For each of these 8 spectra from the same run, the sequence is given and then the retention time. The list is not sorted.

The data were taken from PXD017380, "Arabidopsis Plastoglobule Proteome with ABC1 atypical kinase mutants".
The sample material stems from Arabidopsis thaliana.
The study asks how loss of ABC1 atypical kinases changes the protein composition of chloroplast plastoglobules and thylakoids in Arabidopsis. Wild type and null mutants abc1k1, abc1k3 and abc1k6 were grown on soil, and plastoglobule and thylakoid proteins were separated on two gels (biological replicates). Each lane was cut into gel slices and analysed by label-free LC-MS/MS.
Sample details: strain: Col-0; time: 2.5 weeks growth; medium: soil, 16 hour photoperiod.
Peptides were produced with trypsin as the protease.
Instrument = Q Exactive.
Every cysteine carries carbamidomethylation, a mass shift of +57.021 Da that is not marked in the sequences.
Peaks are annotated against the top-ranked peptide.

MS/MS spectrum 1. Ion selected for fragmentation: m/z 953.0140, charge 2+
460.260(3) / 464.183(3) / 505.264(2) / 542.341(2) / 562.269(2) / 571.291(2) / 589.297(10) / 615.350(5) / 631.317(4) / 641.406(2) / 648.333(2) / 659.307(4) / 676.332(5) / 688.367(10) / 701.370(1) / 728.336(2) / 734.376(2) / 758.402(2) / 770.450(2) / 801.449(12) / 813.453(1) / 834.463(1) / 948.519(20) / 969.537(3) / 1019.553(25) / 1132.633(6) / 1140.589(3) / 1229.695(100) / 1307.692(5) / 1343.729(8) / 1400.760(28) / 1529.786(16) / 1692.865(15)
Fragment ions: 1229.695 (y(12)); 1400.760 (y(14)); 1019.553 (y(10)); 948.519 (y(9)); 1529.786 (y(15)); 1692.865 (y(16)); 801.449 (y(8)); 688.367 (y(7)); 589.297 (y(6)); 1343.729 (y(13)); 1132.633 (y(11)); 615.350 (y(12)^2); 676.332 (b(6)); 659.307 (b(6)-NH3); 505.264 (b(4)); 641.406 (internal-PLAFLV); 571.291 (y(6)-H2O); 648.333 (a(6))
Candidates, best first:
1. LVYEGNPLAFLVEQAGGK | high
RT: 46.3 min

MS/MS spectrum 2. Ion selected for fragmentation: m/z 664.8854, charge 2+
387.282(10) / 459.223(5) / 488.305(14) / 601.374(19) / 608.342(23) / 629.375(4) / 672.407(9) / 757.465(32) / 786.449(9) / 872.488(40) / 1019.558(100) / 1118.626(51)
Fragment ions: 1019.558 (y(9)); 1118.626 (y(10)); 872.488 (y(8)); 757.465 (y(7)); 608.342 (y(11)^2); 601.374 (y(5)); 459.223 (internal-PVFD)
Candidates, best first:
1. LPVFDGVVDLVR | high
RT: 43.4 min

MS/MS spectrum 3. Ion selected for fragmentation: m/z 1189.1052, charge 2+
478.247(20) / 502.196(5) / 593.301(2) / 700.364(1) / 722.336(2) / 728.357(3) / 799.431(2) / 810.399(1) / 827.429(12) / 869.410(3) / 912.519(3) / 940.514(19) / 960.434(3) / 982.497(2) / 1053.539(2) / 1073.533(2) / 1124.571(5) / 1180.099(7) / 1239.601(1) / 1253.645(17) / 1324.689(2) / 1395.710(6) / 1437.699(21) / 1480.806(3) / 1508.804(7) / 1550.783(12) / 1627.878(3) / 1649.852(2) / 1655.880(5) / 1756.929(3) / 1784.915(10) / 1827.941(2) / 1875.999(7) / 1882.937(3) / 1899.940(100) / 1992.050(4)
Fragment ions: 1899.940 (b(17)); 1437.699 (y(13)); 940.514 (b(8)); 1253.645 (b(11)); 1550.783 (y(14)); 827.429 (b(7)); 1784.915 (b(16)); 1508.804 (b(14)); 1875.999 (y(17)); 1180.099 (prec-H2O^2); 1395.710 (b(13)); 502.196 (b(4)); 1655.880 (b(15)); 1124.571 (y(10)); 1882.937 (b(17)-NH3); 869.410 (y(7)); 912.519 (a(8)); 1756.929 (a(16)); 728.357 (b(6)); 1480.806 (a(14)); 1627.878 (a(15)); 593.301 (y(5)); 722.336 (y(6)); 1324.689 (b(12)); 982.497 (y(8)); 1649.852 (y(15)); 799.431 (a(7)); 1053.539 (y(9)); 1239.601 (y(11)); 700.364 (a(6)); 810.399 (b(7)-NH3)
Candidates, best first:
1. RDDDLLVLPTDAALFEDPSFK | high
RT: 44.6 min

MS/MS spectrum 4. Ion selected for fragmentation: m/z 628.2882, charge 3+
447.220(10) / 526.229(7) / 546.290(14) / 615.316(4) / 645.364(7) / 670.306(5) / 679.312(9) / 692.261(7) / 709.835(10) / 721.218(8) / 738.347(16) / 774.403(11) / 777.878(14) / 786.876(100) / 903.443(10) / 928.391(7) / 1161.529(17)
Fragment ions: 786.876 (y(14)^2); 1161.529 (y(10)); 738.347 (y(13)^2); 546.290 (y(5)); 774.403 (y(7)); 447.220 (y(4)); 709.835 (y(12)^2); 903.443 (y(8)); 645.364 (y(6)); 670.306 (internal-PGKEEE)
Candidates, best first:
1. YM(ox)PGKEEEEEVVNGEK | high
RT: 26.8 min

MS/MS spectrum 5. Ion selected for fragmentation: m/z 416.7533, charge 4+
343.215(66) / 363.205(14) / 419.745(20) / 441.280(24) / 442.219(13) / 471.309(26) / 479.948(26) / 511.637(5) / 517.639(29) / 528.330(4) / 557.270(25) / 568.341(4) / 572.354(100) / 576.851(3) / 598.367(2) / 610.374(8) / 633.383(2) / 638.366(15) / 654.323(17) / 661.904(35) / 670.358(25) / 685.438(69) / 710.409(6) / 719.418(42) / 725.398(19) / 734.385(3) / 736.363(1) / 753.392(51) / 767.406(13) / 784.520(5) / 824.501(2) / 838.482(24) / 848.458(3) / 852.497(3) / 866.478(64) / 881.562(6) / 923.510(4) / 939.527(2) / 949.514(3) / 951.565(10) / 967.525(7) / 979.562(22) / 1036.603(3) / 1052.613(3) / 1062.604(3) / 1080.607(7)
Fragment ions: 572.354 (y(5)); 685.438 (y(6)); 343.215 (y(3)); 719.418 (y(13)^2); 661.904 (y(12)^2); 517.639 (y(14)^3); 479.948 (y(13)^3); 471.309 (y(4)); 441.280 (y(8)^2); 979.562 (b(9)); 951.565 (a(9)); 881.562 (y(8)); 710.409 (y(13)-H2O^2); 784.520 (y(7)); 568.341 (y(10)-NH3^2); 576.851 (y(10)^2); 633.383 (y(11)^2)
Candidates, best first:
1. LLDGIRDPVITKPAR | high
RT: 30.1 min

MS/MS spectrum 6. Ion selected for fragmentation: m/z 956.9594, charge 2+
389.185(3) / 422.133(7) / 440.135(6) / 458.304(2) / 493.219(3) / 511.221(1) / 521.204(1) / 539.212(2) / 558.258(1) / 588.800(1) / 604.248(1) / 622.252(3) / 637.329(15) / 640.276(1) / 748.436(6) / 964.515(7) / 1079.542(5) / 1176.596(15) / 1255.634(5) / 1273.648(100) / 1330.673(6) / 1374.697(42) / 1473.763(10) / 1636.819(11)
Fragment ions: 1273.648 (y(11)); 1374.697 (y(12)); 637.329 (y(11)^2); 1176.596 (y(10)); 1636.819 (y(14)); 1473.763 (y(13)); 964.515 (y(8)); 748.436 (y(6)); 1079.542 (y(9)); 1255.634 (y(11)-H2O); 622.252 (b(5)-H2O); 511.221 (internal-M(ox)YVT); 521.204 (b(4)-H2O); 588.800 (y(10)^2)
Candidates, best first:
1. EM(ox)YVTPPDTDIYSIPR | high
RT: 37.2 min

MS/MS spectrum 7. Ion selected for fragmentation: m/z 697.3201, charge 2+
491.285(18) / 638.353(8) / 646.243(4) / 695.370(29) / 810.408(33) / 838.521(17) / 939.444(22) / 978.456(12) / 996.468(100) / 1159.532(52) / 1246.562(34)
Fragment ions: 996.468 (y(10)); 1159.532 (y(11)); 1246.562 (y(12)); 810.408 (y(8)); 695.370 (y(7)); 939.444 (y(9)); 491.285 (y(5)); 978.456 (y(10)-H2O); 638.353 (y(6))
Candidates, best first:
1. FSYGEDGFGTVSK | high
RT: 33.6 min

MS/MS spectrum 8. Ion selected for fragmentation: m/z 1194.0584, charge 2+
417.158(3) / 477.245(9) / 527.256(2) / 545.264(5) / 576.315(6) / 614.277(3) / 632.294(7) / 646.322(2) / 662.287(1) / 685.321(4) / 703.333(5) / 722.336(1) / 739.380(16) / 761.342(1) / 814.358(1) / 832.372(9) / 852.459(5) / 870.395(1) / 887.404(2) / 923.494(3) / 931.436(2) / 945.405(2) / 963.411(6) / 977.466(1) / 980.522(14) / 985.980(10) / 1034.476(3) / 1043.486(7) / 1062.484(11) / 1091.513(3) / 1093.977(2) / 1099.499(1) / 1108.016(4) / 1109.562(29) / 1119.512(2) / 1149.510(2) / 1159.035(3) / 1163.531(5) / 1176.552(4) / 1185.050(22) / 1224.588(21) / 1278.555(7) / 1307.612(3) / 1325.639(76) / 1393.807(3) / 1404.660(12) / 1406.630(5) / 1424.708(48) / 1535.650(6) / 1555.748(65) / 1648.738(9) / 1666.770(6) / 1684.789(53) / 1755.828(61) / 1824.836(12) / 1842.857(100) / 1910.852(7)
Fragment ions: 1842.857 (y(17)); 1325.639 (y(12)); 1555.748 (y(14)); 1755.828 (y(16)); 1684.789 (y(15)); 1424.708 (y(13)); 1109.562 (y(10)); 1185.050 (prec-H2O^2); 1224.588 (y(11)); 739.380 (y(6)); 980.522 (y(9)); 1824.836 (y(17)-H2O); 1062.484 (b(10)); 985.980 (y(18)^2); 832.372 (b(8)); 1648.738 (b(16)); 477.245 (y(4)); 632.294 (b(6)); 1043.486 (y(19)^2); 1278.555 (b(12)); 1535.650 (b(15)); 576.315 (y(5)); 963.411 (b(9)); 1666.770 (y(15)-H2O); 852.459 (y(7)); 703.333 (b(7)); 1163.531 (b(11)); 545.264 (b(5)); 1108.016 (y(20)^2); 685.321 (b(7)-H2O); 417.158 (b(4)); 1307.612 (y(12)-H2O); 923.494 (y(8)); 614.277 (b(6)-H2O); 945.405 (b(9)-H2O); 814.358 (b(8)-H2O); 1099.499 (y(20)-NH3^2); 977.466 (y(18)-NH3^2)
Candidates, best first:
1. ATEDKSAEMVTDEGAIYVTSNR | high
RT: 33.2 min